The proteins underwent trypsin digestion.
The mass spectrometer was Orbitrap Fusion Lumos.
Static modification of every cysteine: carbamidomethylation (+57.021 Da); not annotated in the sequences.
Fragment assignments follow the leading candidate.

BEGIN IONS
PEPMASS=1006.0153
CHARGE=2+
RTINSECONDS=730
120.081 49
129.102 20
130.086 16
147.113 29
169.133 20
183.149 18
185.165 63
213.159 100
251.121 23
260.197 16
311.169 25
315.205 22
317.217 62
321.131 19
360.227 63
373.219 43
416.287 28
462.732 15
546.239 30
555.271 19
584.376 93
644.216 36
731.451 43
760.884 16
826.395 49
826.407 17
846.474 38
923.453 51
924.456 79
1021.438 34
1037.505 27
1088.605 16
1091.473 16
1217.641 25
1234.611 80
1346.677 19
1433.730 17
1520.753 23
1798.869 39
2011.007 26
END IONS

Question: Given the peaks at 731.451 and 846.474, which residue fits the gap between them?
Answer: The match is aspartate (D): gap 115.023, residue mass 115.027.

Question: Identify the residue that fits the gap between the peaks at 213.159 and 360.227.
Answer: The distance between the peaks is 147.068, which fits the residue mass of phenylalanine (F), 147.068.

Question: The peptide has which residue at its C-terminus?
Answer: Lysine, symbol K.

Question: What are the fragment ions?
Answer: y1 +K at 147.113 | y2 +L at 260.197 | y3 +G at 317.217 | y4 +V at 416.287 | y6 +PA at 584.376 | y7 +F at 731.451 | y8 +D at 846.474 | y10 +NK at 1088.605 | y11 +E at 1217.641 | y12 +E at 1346.677 | y13 +S at 1433.730 | y14 +S at 1520.753 | y14++ at 760.884 | y15++ +M at 826.407 | y16 +F at 1798.869 | b2 +VL at 213.159 | b3 +F at 360.227 | y1-H2O at 129.102 | y1-NH3 at 130.086 | b17-NH3++ at 924.456 | a2 at 185.165 | F immonium at 120.081

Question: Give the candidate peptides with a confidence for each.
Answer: VLFMSSEENKDFPAVGLK 99%

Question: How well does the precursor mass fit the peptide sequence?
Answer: The computed m/z is 1006.0139; the error is therefore +1.4 ppm.

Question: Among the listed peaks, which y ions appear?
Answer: y1, y2, y3, y4, y6, y7, y8, y10, y11, y12, y13, y14, y15 and y16.

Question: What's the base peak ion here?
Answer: m/z: 213.159 | Ion: b2 | Description: the first 2 residues (VL), charge 1+

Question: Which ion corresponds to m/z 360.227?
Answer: At m/z 360.227 the ion is b3, which denotes the first 3 residues (VLF), charge 1+.